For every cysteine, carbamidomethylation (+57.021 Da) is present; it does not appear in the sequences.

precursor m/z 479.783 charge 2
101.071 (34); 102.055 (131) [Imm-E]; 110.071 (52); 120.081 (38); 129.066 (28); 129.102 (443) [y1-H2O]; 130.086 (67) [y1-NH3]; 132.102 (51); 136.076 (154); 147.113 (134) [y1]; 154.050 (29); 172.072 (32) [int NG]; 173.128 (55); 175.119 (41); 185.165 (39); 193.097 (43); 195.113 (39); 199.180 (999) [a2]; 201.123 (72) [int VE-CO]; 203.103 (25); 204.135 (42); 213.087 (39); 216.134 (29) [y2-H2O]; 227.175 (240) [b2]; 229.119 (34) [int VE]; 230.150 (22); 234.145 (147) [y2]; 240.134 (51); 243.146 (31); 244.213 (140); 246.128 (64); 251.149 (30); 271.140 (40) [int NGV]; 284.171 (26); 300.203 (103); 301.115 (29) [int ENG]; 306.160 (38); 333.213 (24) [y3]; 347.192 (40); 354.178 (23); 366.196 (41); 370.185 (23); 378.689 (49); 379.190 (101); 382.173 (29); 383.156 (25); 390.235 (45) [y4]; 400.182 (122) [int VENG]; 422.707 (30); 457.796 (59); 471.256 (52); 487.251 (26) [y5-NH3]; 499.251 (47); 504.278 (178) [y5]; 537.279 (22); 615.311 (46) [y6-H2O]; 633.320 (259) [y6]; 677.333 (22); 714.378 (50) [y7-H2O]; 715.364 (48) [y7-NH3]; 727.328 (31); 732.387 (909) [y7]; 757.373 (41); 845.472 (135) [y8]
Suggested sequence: LIVENGVSK
Est. probability: 99%
Lower-ranked matches: none in contention
Molecular formula: C42H75N11O14 | Monoisotopic mass: 957.5495 Da | Bonds covered: 8 of 8 | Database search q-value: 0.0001 | From protein: Ubiquitin-activating enzyme, putative (EHI_020270, C4M7T9) | Neutral mass: 957.551 Da

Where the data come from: Biological source: Entamoeba histolytica HM-1:IMSS. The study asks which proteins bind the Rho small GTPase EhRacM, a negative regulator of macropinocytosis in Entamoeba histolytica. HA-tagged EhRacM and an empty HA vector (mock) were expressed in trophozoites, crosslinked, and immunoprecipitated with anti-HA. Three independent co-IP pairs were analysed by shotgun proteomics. Enzyme: trypsin. Measured on Orbitrap Fusion Lumos.